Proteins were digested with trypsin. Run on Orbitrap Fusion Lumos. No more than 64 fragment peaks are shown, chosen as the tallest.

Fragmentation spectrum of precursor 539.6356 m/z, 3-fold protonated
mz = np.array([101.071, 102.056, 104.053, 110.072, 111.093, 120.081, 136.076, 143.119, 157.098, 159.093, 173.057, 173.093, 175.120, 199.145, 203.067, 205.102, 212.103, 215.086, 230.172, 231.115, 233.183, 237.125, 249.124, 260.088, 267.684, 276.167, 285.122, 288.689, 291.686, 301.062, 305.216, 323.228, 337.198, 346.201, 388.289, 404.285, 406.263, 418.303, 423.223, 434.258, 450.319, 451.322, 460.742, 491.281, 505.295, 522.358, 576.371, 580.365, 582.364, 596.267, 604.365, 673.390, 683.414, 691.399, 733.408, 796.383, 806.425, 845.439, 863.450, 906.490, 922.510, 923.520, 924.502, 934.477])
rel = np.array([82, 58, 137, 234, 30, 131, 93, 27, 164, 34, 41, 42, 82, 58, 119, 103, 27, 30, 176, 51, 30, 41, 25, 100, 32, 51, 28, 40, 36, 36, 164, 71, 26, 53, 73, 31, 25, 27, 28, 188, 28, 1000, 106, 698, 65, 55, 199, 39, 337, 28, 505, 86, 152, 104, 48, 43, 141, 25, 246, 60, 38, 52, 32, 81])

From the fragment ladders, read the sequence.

The precursor appears at m/z 539.6356 with charge 3+; its neutral mass is 1615.885 Da.

Here is the y series, read from the C-terminus and starting from water plus a proton (19.018):
y1 451.322: +432.304 = K(+304.21)
y2 582.364: +131.042 = M
y3 683.414: +101.050 = T
MH+ - last y ion: 933.48 = a stretch of undetermined residues

b series, reading in from the N-terminus, initial value a proton (1.007):
b1 434.258: +433.251 = E with the terminal +304.21
b2 491.281: +57.023 = G
b3 604.365: +113.084 = L/I
b4 691.399: +87.034 = S
b5 806.425: +115.026 = D
b6 863.450: +57.025 = G
b7 934.477: +71.027 = A
Gap from the last b ion to MH+ - H2O: 664.40 = a stretch of undetermined residues

Spectrum assigned to [TMTpro]-EGISDGATMK[TMTpro] (calc. 1615.874 Da). The mass differences alone cannot distinguish L from I.

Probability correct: 0.99
Fragment annotation: y1 = 451.322, y2 = 582.364, y2^2+ = 291.686, y3 = 683.414, b1 = 434.258, b2 = 491.281, b3 = 604.365, b4 = 691.399, b5 = 806.425, b6 = 863.450, b7 = 934.477, b4-H2O = 673.390, b6-H2O = 845.439, a1 = 406.263, a3 = 576.371, a7 = 906.490, internal DG = 173.057, internal AT = 173.093, internal SD = 203.067, internal SDG = 260.088, imm E = 102.056, imm M = 104.053, whole tag = 305.216